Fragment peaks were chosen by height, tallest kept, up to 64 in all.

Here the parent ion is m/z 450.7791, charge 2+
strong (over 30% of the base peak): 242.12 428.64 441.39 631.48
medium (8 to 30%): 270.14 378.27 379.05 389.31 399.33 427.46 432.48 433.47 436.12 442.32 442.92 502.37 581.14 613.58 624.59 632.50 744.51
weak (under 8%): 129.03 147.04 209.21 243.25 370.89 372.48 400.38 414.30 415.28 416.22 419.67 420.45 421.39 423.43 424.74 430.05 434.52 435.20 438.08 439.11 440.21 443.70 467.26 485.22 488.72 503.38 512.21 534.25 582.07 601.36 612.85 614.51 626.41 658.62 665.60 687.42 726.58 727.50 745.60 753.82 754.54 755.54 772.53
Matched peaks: 631.48 -> y5; 242.12 -> a2; 441.39 -> precursor-H2O++; 744.51 -> y6; 632.50 -> y5 isotope; 502.37 -> y4; 270.14 -> b2; 399.33 -> b3; 389.31 -> y3; 745.60 -> y6 isotope; 754.54 -> b6; 626.41 -> b5; 503.38 -> y4 isotope
ID: [Carbamidomethyl]-VLELNKK
Certainty: likely

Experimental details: Species of origin: Mus musculus. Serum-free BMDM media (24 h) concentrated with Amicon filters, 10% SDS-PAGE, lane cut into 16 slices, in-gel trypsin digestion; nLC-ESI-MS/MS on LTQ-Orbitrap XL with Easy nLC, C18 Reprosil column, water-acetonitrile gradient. Experimental condition: run type: fraction series; material: bone marrow-derived macrophage conditioned medium; medium: serum-free medium; time: 24 hours culture; extract: SDS-PAGE gel slices, in-gel trypsin digest. For digestion, trypsin was used. Fragment m/z values are accurate only to about 0.5.